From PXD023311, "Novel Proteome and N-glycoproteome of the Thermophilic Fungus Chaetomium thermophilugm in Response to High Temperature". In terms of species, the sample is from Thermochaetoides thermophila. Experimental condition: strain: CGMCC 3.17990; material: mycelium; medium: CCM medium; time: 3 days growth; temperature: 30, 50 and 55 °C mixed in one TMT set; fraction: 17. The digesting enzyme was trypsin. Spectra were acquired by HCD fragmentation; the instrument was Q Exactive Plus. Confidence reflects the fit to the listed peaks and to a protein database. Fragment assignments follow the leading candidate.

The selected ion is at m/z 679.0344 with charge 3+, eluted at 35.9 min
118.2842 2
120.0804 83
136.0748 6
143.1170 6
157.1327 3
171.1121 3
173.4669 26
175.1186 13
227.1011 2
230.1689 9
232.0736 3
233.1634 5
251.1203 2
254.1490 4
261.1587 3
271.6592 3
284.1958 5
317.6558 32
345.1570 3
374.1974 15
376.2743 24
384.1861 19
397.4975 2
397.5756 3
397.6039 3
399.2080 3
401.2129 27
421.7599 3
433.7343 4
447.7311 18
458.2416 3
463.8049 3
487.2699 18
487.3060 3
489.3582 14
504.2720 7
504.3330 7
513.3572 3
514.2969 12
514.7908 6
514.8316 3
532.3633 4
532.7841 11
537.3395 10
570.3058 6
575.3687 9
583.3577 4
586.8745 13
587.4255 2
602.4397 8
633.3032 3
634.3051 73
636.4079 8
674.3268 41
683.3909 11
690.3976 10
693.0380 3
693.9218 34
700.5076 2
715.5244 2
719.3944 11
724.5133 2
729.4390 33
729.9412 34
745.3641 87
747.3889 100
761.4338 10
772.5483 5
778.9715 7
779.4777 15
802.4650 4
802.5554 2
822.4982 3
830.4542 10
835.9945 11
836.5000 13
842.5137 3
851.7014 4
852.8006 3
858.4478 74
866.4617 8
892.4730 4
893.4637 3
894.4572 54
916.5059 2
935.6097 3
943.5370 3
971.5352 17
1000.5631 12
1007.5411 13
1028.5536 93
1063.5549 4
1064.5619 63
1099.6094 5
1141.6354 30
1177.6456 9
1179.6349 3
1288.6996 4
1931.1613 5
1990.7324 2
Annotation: b5 = 747.3889 | y9 = 1028.5536 | y6 = 745.3641 | immonium F = 120.0804 | y7 = 858.4478 | b4 = 634.3051 | b8 = 1064.5619 | b6 = 894.4572 | y5 = 674.3268 | y10 = 1141.6354 | y3 = 401.2129 | y3-NH3 = 384.1861 | b3 = 487.2699 | y8 = 971.5352 | y1 = 175.1186 | b7 = 1007.5411 | b8-CH4SO = 1000.5631 | y4 = 514.2969 | b5-CH4SO = 683.3909 | a5 = 719.3944 | b6-CH4SO = 830.4542 | b9 = 1177.6456 | intact tag = 230.1689 | a6 = 866.4617 | int LG-CO = 143.1170 | b4-CH4SO = 570.3058 | int LGI = 284.1958 | int LF-CO = 233.1634 | y11 = 1288.6996 | int LAC[+57.0215] = 345.1570 | int LG = 171.1121 | int LF = 261.1587 | int ILAC[+57.0215] = 458.2416 | b7-CH4SO = 943.5370 | int AC[+57.0215] = 232.0736 | int PE = 227.1011
Suggested sequence: [+229.1629]-GEAM[+15.9949]LFLGILAC[+57.0215]LPER (99%)
Modified residues: a TMT 6/10/11-plex tag on the N-terminus, oxidation on M4 and carbamidomethylation on C12
Molecular formula: C88[13C]4H152N21[15N]O25S2
Error: -1.5 ppm
Share of listed intensity explained: 65%
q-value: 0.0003
Neutral mass: 2034.081 Da